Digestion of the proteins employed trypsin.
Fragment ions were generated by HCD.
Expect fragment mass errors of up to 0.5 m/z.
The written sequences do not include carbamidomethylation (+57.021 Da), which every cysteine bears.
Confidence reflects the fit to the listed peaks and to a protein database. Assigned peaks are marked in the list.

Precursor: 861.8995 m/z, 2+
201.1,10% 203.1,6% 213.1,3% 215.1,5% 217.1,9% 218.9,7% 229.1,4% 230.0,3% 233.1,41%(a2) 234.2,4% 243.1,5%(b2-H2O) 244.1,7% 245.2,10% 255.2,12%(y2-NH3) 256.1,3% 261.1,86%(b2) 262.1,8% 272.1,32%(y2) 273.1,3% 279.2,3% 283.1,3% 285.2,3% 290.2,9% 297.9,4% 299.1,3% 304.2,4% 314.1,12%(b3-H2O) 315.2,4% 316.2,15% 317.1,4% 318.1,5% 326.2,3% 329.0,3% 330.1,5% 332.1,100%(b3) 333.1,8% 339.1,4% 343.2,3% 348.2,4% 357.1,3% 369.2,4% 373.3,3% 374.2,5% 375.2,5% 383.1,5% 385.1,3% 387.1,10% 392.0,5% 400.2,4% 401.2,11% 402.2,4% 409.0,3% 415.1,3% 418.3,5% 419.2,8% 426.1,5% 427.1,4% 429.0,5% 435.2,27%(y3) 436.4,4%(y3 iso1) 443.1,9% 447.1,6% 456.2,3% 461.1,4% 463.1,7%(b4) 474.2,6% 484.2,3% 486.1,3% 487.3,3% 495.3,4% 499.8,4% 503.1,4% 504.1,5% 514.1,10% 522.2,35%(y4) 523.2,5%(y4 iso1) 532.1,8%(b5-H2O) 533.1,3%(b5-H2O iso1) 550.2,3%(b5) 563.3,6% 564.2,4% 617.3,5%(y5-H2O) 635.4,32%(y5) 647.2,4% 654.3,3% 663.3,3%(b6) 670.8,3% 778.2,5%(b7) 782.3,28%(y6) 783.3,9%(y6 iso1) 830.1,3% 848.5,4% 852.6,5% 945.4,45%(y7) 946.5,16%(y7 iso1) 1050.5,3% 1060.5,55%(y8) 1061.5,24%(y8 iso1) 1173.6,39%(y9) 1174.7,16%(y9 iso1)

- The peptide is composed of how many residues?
  Number of residues: 14.

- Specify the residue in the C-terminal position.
  Arginine, R.

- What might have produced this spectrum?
  MEAMSLDYFLSYPR
ID confidence: near certain

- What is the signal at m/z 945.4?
  Ion: y7. m/z: 945.4. Corresponds to the last 7 residues (YFLSYPR), charge 1+.

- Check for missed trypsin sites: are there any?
  No missed sites.

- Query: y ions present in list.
  y2, y3, y4, y5, y6, y7, y8 and y9.